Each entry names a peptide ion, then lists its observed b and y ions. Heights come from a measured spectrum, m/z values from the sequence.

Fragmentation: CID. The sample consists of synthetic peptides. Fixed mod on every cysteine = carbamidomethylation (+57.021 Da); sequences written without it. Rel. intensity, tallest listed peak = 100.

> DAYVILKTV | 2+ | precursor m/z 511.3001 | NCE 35
187.071;5 b2
219.134;83 y2
347.229;38 y3
350.135;48 b3
402.237;7 b7++
418.268;29 y7++
449.203;64 b4
452.761;24 b8++
453.787;2 y8++
460.313;43 y4
562.287;50 b5
573.397;90 y5
672.465;57 y6
675.371;86 b6
803.466;100 b7
835.529;14 y7
904.514;55 b8

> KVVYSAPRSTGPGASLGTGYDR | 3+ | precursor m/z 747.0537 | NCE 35
327.239;2 b3
490.302;3 b4
510.231;1 y4
577.334;2 b5
611.278;2 y5
648.372;3 b6
668.300;7 y6
669.818;2 y14++
686.373;3 b14++
729.889;6 b15++
781.384;3 y7
786.431;3 b16++
796.395;17 y16++
814.941;2 b17++
831.913;13 y17++
865.465;2 b18++
868.416;4 y8
875.429;30 y18++
939.453;1 y9
956.961;55 y19++
1006.495;100 y20++
1033.021;3 b21++
1056.029;52 y21++

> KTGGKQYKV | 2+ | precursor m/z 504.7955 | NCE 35
230.150;2 b2
246.181;3 y2
361.713;1 y6++
382.208;2 b7++
409.245;4 y3
440.748;20 y8++
446.256;100 b8++
472.288;9 b5
537.303;2 y4
600.346;2 b6
722.420;4 y6
763.410;21 b7
779.441;16 y7
880.489;37 y8
891.505;2 b8

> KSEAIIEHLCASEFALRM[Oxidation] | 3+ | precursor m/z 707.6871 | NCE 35
322.154;4 y2
345.177;1 b3
435.238;6 y3
454.745;16 b8++
506.276;9 y4
511.287;15 b9++
529.298;4 b5
550.747;2 y9++
591.303;14 b10++
607.289;6 y10++
626.821;14 b11++
642.382;4 b6
653.344;41 y5
670.337;8 b12++
675.818;10 y11++
734.859;14 b13++
740.340;4 y12++
771.425;8 b7
782.387;9 y6
796.882;17 y13++
808.393;9 b14++
843.911;9 b15++
853.424;9 y14++
869.419;20 y7
888.942;16 y15++
900.453;9 b16++
908.484;15 b8
940.456;19 y8
953.464;19 y16++
978.504;20 b17++
996.979;100 y17++
1021.568;3 b9
1100.486;23 y9
1213.570;6 y10
1350.629;1 y11

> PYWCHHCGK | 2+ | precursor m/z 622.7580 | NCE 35
261.123;28 b2
364.165;44 y3
372.650;4 b5++
447.203;16 b3
492.700;64 y7++
501.224;40 y4
521.195;20 b7++
549.705;32 b8++
574.232;76 y8++
607.233;24 b4
638.283;28 y5
744.292;36 b5
798.313;48 y6
881.351;48 b6
984.393;100 y7
1041.382;24 b7
1098.403;12 b8
1147.456;8 y8

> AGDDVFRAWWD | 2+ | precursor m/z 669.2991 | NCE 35
244.093;4 b3
320.124;30 y2
359.120;5 b4
440.709;3 y6++
458.188;10 b5
490.243;2 y7++
506.203;10 y3
509.741;5 b9++
547.756;3 y8++
577.241;11 y4
602.780;86 b10++
605.257;11 b6
633.781;9 y10++
733.342;13 y5
761.358;19 b7
832.395;24 b8
880.410;29 y6
979.478;6 y7
1018.474;100 b9
1094.505;12 y8
1204.553;3 b10
1209.532;2 y9

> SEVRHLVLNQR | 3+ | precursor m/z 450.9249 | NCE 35
175.119;1 y1
217.082;7 b2
265.656;2 y4++
303.178;5 y2
305.159;10 b5++
315.190;2 y5++
361.701;46 b6++
371.732;5 y6++
411.235;48 b7++
417.220;29 y3
440.262;3 y7++
467.777;18 b8++
472.251;3 b4
518.312;9 y8++
524.799;4 b9++
530.305;100 y4
567.846;52 y9++
588.828;2 b10++
609.310;42 b5
629.373;44 y5
632.368;5 y10++
722.394;15 b6
742.457;4 y6
821.463;4 b7

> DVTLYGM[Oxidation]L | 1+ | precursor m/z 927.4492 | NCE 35
279.137;1 y2
316.150;2 b3
336.159;4 y3
429.234;7 b4
499.222;58 y4
592.298;47 b5
612.306;38 y5
649.319;22 b6
713.354;58 y6
796.355;100 b7
812.422;7 y7

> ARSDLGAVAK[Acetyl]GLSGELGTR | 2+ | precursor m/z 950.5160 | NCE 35
315.178;3 b3
333.188;5 y3
430.204;79 b4
446.272;40 y4
534.793;1 b11++
543.289;10 b5
565.812;1 y11++
575.315;2 y5
600.310;5 b6
615.346;4 y12++
632.336;10 y6
634.852;1 b13++
671.347;12 b7
679.375;2 y14++
719.368;17 y7
727.884;3 b15++
735.917;3 y15++
770.416;21 b8
784.426;3 b16++
812.936;2 b17++
832.452;9 y8
841.453;31 b9
863.460;2 b18++
889.474;46 y9
914.997;4 y18++
1011.558;26 b10
1059.579;22 y10
1068.580;8 b11
1130.616;48 y11
1181.664;15 b12
1229.685;23 y12
1268.696;8 b13
1300.722;9 y13
1325.717;6 b14
1357.743;32 y14
1454.760;49 b15
1470.828;100 y15
1567.844;10 b16
1585.854;5 y16
1624.865;4 b17
1672.886;11 y17
1725.913;7 b18

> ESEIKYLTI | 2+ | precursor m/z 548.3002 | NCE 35
217.082;4 b2
233.150;65 y2
346.124;10 b3
440.263;2 y7++
459.209;16 b4
482.753;14 b8++
483.779;7 y8++
509.297;33 y4
587.304;3 b5
637.392;100 y5
750.476;20 y6
863.451;22 b7
879.519;11 y7
964.499;20 b8

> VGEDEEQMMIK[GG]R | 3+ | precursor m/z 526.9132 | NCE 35
157.097;2 b2
175.119;6 y1
286.140;3 b3
331.194;9 y4++
396.715;12 y5++
401.167;4 b4
417.257;27 y2
460.744;7 y6++
530.341;4 y3
589.786;6 y8++
647.300;21 y9++
659.252;5 b6
661.381;42 y4
702.810;12 b11++
711.821;24 y10++
740.332;100 y11++
787.310;19 b7
792.422;11 y5
918.351;15 b8
920.480;3 y6
1049.523;6 y7
1162.475;1 b10